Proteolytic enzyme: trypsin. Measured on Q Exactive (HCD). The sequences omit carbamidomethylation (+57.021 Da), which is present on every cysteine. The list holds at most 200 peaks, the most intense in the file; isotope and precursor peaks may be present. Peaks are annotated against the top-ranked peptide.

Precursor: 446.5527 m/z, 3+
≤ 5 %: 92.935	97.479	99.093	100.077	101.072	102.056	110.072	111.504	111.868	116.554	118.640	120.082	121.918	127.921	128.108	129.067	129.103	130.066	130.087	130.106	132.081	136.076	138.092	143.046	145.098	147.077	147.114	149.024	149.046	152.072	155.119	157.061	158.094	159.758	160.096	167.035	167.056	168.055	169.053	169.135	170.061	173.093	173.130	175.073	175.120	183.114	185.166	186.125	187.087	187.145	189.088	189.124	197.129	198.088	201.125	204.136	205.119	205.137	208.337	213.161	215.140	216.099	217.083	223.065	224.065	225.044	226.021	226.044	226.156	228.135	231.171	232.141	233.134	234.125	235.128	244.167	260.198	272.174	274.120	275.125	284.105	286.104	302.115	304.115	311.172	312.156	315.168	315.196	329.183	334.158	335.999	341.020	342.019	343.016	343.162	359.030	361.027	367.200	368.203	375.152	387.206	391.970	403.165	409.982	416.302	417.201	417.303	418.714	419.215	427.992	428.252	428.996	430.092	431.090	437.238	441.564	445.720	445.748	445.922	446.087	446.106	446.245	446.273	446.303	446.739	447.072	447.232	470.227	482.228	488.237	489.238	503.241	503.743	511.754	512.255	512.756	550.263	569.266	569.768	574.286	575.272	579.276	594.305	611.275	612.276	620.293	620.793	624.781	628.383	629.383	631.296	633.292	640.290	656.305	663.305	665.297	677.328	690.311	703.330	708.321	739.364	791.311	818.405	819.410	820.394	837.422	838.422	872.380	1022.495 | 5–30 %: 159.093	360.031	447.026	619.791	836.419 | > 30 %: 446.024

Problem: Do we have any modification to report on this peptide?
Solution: No reportable modification.

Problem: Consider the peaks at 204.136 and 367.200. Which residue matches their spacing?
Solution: Taking the difference yields 163.064, in agreement with tyrosine (Y), residue mass 163.063.

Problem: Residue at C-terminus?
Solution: It is lysine (K).

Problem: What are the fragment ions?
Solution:
y1: 147.114
y2: 204.136
y3: 367.200
y4: 482.228
y5: 611.275
y6: 739.364
y7: 836.419
y7++: 418.714
y8: 1022.495
y8++: 511.754
y9++: 569.266
y10++: 619.791
b2: 201.125
y1-H2O: 129.103
y1-NH3: 130.087
y2-H2O: 186.125
y7-H2O: 818.405
y8-NH3++: 503.241
b2-H2O: 183.114
a2: 173.130
internal TDW: 403.165
internal PKED: 470.227
internal PKEDY: 633.292
internal PKEDYG: 690.311
imm(E): 102.056
imm(Y): 136.076
imm(W): 159.093
y1-H2O M+1: 130.106
imm(W) M+1: 160.096
y2 M+1: 205.137
y3 M+1: 368.203
y7++ M+1: 419.215
y8-NH3++ M+1: 503.743
y8++ M+1: 512.255
y8++ M+2: 512.756
y9++ M+1: 569.768
y5 M+1: 612.276
y10++ M+1: 620.293
y10++ M+2: 620.793
y7-H2O M+1: 819.410
y7 M+1: 837.422
y7 M+2: 838.422

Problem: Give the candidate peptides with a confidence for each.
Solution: VTDWPKEDYGK
Conf.: high, 99%